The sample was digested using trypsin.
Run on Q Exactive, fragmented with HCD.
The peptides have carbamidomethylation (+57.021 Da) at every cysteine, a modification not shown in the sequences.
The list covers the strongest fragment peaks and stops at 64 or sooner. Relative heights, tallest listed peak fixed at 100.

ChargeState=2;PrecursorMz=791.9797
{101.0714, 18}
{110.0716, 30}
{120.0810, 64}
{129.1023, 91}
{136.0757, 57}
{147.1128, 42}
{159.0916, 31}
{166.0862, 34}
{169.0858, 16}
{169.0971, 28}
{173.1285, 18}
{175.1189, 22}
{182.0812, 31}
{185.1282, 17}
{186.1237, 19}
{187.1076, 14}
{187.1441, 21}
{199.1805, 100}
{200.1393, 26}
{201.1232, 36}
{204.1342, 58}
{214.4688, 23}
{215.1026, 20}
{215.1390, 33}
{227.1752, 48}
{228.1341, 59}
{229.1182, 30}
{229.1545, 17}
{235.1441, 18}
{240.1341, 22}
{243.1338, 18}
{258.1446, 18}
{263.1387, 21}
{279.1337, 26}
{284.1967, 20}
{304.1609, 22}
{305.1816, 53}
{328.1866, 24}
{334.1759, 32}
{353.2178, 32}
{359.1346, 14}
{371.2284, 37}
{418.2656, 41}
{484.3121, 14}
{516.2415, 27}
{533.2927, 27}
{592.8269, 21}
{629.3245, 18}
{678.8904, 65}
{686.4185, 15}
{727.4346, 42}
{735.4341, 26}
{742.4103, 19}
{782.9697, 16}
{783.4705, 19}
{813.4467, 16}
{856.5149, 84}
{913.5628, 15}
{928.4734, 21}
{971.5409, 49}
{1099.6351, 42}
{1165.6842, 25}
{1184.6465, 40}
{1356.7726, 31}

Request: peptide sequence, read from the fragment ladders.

A neutral mass of 1581.945 Da follows from the precursor at m/z 791.9797 with charge 2+.

Take water plus a proton (19.018) as the start and read the y series from the C-terminus:
y1 147.1128: +128.0950 = K
y2 204.1342: +57.0214 = G
y3 305.1816: +101.0474 = T
y4 418.2656: +113.0840 = L/I
y5 533.2927: +115.0271 = D
y? 856.5149: +323.2222 = a gap, left open
y? 971.5409: +115.0260 = D
y? 1099.6351: +128.0942 = K
y? 1356.7726: +257.1375 = a gap consistent with E + K, or R + T
Taking the last y ion from MH+ leaves 226.18 = tentatively L/I + L/I

b ladder from the N-terminus, baseline proton = 1.007:
b2 227.1752: +226.1679 = tentatively L/I + L/I
b3 284.1967: +57.0215 = G
b4 371.2284: +87.0317 = S
b5 484.3121: +113.0837 = L/I
b7 727.4346: +243.1225 = a gap consistent with D + K, or R + S
b? 1165.6842: +438.2496 = a gap, left open

These steps get as far as <226.1679>GSLKD<323.2222>DLTGK, leaving the gaps open. L stands for leucine or isoleucine, which have the same mass.

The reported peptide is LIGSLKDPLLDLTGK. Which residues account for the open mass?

226.1679: LI, 226.168 by calculation
323.2222: PLL, 323.221 by calculation
Whole peptide: calculated 1581.934 Da, measured 1581.945.

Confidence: 90%
Peak annotations: y1-18 129.10, y1 147.11, int SL-28 173.13, y2-18 186.12, y2-17 187.11, int LT-28 187.14, a2 199.18, int SL 201.12, y2 204.13, int LT 215.14, b2 227.18, int LD 229.12, int IGS-18 240.13, int IGS 258.14, b3 284.20, y3 305.18, b4-18 353.22, b4 371.23, y4 418.27, b5 484.31, y5 533.29, y13^2 678.89, b7 727.43, y14^2 735.43, precursor-18^2 782.97, precursor-18^2 iso1 783.47, y8 856.51, y9 971.54, y10 1099.64, b11 1165.68, y13 1356.77